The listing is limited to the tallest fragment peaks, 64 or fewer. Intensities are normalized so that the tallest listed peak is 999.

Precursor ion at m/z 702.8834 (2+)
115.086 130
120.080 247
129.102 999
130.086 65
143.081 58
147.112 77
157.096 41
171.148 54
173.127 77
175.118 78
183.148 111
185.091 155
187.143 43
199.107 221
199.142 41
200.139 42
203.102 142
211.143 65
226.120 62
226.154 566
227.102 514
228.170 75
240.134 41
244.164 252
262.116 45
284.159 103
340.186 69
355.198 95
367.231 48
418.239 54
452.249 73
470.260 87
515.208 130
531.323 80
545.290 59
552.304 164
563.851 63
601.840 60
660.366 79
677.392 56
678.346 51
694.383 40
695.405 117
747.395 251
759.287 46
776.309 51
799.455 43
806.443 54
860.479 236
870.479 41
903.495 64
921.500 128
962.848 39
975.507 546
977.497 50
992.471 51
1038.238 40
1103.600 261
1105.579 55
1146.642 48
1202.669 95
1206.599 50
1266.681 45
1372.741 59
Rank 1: TTVKDLSELGSVR
Probability correct: 0.99
Molecular formula: C59H105N17O22
Calculated monoisotopic mass: 1403.7620 Da
Precursor error: -6.9 ppm
Matched intensity: 30%
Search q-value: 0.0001
Taxon: Homo sapiens
Precursor neutral mass: 1403.752 Da
Annotation: y1 175.118, y4 418.239, y5 531.323, y6 660.366, y7 747.395, y8 860.479, y9 975.507, y10 1103.600, y10^2+ 552.304, y11 1202.669, y11^2+ 601.840, b2 203.102, b5 545.290, b2-18 185.091, b3-18 284.159

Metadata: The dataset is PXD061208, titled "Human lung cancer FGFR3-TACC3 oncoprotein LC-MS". The sample was sourced from Homo sapiens. Protein cleavage by trypsin. Setup: Orbitrap Exploris 480, HCD.